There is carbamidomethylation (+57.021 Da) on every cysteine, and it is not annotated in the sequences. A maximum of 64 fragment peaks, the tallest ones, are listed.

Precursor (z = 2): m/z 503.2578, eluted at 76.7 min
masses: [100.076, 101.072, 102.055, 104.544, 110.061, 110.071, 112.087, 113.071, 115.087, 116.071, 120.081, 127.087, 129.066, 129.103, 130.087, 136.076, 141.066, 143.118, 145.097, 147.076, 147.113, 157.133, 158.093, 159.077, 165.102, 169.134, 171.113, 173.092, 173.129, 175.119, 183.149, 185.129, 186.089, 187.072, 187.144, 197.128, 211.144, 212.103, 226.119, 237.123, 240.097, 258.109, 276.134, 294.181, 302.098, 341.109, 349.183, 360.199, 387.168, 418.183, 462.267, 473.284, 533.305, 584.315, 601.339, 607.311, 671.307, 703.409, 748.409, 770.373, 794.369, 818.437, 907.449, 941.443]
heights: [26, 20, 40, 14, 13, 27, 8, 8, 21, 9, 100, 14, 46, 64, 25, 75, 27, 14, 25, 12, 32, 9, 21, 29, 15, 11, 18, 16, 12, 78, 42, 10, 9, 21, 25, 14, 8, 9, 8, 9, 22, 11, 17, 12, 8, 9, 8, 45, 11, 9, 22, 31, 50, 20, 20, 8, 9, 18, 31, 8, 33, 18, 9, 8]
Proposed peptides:
1. EQFQIGQR [secure, 99%]
Modifications: none | Bonds covered: 5 of 7 | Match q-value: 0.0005 | Protein's organism: Bordetella bronchiseptica | Residues the ladder does not order: E1-Q2, G6-Q7
What each peak is:
- 175.119: y1+
- 360.199: y3+
- 473.284: y4+
- 601.339: y5+
- 748.409: y6+
- 258.109: b2+
- 158.093: y1-NH3+
- 584.315: y5-NH3+
- 240.097: b2-H2O+
- 387.168: b3-H2O+
- 102.055: a1+
- 101.072: Imm-Q
- 112.087: Imm-R-NH3
- 120.081: Imm-F

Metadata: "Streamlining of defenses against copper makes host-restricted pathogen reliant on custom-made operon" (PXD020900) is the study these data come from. Sample organism: Bordetella bronchiseptica. Sample details: material: cells; medium: Stainer-Scholte medium. The proteins underwent trypsin digestion. Spectrometer: Q Exactive.